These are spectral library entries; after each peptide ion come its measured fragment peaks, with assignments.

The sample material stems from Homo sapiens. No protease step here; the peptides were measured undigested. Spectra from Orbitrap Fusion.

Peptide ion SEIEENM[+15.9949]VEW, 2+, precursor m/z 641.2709
<peaks>
101.778 [10]
102.055 [29] "E immonium"
104.501 [11]
112.895 [15]
114.423 [11]
118.065 [19]
121.228 [13]
122.383 [13]
129.102 [27]
130.065 [43]
132.080 [20]
135.330 [14]
136.064 [14]
146.060 [49]
154.049 [32]
159.092 [137] "W immonium"
173.092 [22]
173.443 [220]
180.447 [18]
188.071 [999]
189.087 [168] "a2+"
190.950 [19]
205.097 [379] "y1+"
217.082 [269] "b2+"
229.118 [28]
259.093 [20]
262.086 [79]
270.124 [108]
304.166 [23]
312.155 [26] "b3-H2O+"
314.845 [26]
316.130 [251] "y2-H2O+"
318.186 [54]
330.168 [30] "b3+"
355.124 [26]
361.154 [44] "internal NM[+15.9949]V"
372.176 [30] "internal EIE"
373.118 [116]
376.154 [37] "internal M[+15.9949]VE"
392.651 [26]
423.480 [37]
423.509 [38]
423.608 [28]
452.961 [32]
490.197 [51] "internal ENM[+15.9949]V"
502.161 [131]
503.146 [35]
524.232 [32]
543.821 [31]
633.260 [83]
702.295 [61] "b6+"
785.333 [48] "b7-CH4SO+"
849.335 [203] "b7+"
883.780 [44]
883.882 [61]
</peaks>
Confidence in the match: near certain

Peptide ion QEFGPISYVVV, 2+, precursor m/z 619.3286
<peaks>
110.341 [22]
118.086 [92] "y1+"
118.826 [30]
120.081 [172] "F immonium"
129.102 [68]
129.111 [30]
131.108 [37]
133.974 [33]
134.691 [31]
134.717 [38]
136.076 [999] "Y immonium"
143.118 [33]
161.061 [30]
170.056 [31]
171.149 [75]
173.093 [45]
173.443 [766]
181.080 [34]
183.149 [261]
217.155 [534] "y2+"
223.108 [108] "internal SY-CO"
234.347 [43]
240.135 [40]
240.171 [71]
251.102 [75] "internal SY"
256.572 [52]
258.108 [97] "b2+"
260.705 [46]
265.551 [42]
280.167 [72] "internal PIS-H2O"
298.177 [69] "internal PIS"
316.726 [122]
316.748 [88]
316.785 [53]
337.187 [54]
371.182 [83]
387.241 [118]
405.178 [121] "b3+"
415.234 [63] "internal FGPI"
421.588 [61]
421.683 [99]
421.714 [74]
445.172 [120] "b4-NH3+"
462.198 [83] "b4+"
473.169 [93]
476.230 [55]
484.258 [71]
490.191 [75]
502.269 [60]
526.266 [68]
542.227 [61] "b5-NH3+"
627.318 [117]
723.348 [351]
724.338 [75]
741.360 [728] "b7-H2O+"
742.347 [133] "b7-NH3+"
759.369 [266] "b7+"
879.677 [109]
879.805 [125]
886.407 [119]
904.420 [383] "b8-H2O+"
922.429 [290] "b8+"
</peaks>
Confidence in the match: near certain